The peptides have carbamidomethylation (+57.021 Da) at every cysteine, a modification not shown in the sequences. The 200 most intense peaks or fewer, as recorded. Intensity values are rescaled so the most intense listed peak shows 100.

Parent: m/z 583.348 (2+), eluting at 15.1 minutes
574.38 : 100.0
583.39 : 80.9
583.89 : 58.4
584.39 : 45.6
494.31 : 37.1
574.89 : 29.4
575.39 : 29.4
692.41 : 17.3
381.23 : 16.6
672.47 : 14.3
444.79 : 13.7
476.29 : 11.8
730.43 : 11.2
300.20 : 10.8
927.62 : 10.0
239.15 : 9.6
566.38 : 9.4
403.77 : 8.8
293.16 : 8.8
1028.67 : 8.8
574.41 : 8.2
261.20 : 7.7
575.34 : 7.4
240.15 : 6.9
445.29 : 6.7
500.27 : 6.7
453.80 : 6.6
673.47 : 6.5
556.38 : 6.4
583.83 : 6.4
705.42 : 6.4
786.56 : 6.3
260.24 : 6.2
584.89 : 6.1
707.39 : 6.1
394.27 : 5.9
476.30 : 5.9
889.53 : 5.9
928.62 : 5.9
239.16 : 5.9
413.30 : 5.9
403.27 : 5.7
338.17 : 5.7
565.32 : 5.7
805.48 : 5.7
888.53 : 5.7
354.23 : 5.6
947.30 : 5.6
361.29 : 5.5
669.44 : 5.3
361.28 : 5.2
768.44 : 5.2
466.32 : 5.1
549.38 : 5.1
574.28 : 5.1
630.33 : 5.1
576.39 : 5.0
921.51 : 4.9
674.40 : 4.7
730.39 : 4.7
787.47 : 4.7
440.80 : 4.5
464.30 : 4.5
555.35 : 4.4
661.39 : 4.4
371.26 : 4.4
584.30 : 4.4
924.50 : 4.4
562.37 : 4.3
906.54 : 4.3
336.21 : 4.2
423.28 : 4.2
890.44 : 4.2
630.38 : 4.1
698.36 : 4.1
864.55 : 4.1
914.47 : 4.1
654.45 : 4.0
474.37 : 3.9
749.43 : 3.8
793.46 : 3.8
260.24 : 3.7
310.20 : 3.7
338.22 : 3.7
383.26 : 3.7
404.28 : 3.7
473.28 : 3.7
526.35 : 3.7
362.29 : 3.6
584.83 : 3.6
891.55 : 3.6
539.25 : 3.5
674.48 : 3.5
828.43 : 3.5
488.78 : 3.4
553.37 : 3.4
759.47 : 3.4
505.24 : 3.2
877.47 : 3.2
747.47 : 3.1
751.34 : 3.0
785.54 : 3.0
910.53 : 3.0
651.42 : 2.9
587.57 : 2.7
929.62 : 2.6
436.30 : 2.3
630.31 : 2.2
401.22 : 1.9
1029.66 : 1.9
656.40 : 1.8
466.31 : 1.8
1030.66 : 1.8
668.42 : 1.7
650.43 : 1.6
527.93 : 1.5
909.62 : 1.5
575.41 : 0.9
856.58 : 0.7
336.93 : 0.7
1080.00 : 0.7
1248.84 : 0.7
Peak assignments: p-H2O(2+) at 574.38, b5 at 494.31, y5 at 575.39, b7 at 692.41, b4 at 381.23, y6 at 672.47, b9-H2O(2+) at 444.79, b5-H2O at 476.29, y9 at 927.62, b2 at 239.15, b3-NH3 at 293.16, y10 at 1028.67, y6 13C at 673.47, y2 at 260.24, y9 13C at 928.62, b8 at 805.48, b9-H2O at 888.53, y3 at 361.29, b9 at 906.54, y6-H2O at 654.45, y4 at 474.37, b3 at 310.20, y7 at 785.54, y10 13C at 1029.66, y9-H2O at 909.62
Assignment: HTAAIPTLTIK [99%]
Modifications: none | Monoisotopic mass: 1164.6867 Da | Matched intensity: 35% | Bonds covered: 9 of 10 | Species: Saccharomyces cerevisiae | Measured neutral mass: 1164.681 Da | Order not shown by the fragments: I10-K11

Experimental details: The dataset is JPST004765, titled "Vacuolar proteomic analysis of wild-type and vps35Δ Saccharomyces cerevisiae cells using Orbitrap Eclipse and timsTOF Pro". Sampled organism(s): Saccharomyces cerevisiae. Experimental condition: strain: BY4741; material: isolated vacuoles; genotype: vps35 deletion; time: stationary phase. The protease used was trypsin. MS2 resolution: low (0.5 m/z tolerance).